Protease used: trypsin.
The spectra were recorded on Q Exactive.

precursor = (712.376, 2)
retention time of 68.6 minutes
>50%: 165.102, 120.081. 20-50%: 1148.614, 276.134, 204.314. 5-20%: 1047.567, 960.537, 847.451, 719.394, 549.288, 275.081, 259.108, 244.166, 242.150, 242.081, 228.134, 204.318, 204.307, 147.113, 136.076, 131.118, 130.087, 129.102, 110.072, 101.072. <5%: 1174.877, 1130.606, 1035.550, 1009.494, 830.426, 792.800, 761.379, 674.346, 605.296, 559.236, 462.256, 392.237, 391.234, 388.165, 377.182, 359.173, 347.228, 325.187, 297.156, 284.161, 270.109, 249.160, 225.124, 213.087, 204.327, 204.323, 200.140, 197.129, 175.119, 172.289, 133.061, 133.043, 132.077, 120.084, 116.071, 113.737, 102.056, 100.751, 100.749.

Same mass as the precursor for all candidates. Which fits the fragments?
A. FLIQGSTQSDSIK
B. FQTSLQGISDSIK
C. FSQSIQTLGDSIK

B = FQTSLQGISDSIK. The b and y ion matches total 4 for A, 11 for B and 3 for C.

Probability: 99%
Peak identities:
120.081,imm(F)
276.134,b2
1148.614,y11
719.394,y7
129.102,y1-H2O
147.113,y1
259.108,b2-NH3
101.072,imm(Q)
1047.567,y10
549.288,y5
960.537,y9
242.150,int. LQ
847.451,y8
130.087,y1-NH3
830.426,y8-NH3
462.256,y4
347.228,y3
1130.606,y11-H2O
359.173,b3-H2O
377.182,b3